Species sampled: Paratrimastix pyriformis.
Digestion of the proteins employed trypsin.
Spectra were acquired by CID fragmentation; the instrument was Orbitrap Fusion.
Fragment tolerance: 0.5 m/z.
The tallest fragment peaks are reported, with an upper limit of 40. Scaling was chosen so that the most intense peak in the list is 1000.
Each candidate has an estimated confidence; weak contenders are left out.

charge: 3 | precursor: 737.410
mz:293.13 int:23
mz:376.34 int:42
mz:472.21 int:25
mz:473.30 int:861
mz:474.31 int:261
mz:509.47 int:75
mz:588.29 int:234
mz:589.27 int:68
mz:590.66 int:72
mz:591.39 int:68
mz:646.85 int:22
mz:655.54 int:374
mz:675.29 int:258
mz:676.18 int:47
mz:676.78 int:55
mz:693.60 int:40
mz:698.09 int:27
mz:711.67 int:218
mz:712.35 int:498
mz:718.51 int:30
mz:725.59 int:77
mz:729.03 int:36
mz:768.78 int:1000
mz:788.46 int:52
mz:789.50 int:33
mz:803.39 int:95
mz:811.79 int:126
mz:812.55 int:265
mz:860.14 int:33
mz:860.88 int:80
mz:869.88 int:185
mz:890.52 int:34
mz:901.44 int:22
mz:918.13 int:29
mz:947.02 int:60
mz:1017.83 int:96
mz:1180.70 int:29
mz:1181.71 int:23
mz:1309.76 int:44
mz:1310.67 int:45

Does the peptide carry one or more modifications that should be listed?
Yes. To report: a TMT 6/10/11-plex tag on the N-terminus and a TMT 6/10/11-plex tag on K15.

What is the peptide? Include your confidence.
  (tmt)-FVEINNAYEILSDPK(tmt)	99%

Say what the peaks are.
y1 376.34, y2 473.30, y3 588.29, y4 675.29, y5 788.46, y6 901.44, y12^2 803.39, b4 718.51, b7 1017.83, b7^2 509.47, b8 1180.70, b9 1309.76, b9^2 655.54, b10^2 712.35, b11^2 768.78, b12^2 811.79, b13^2 869.88, y2 13C 474.31, y3 13C 589.27, y4 13C 676.18, y5 13C 789.50, b8 13C 1181.71, b9 13C 1310.67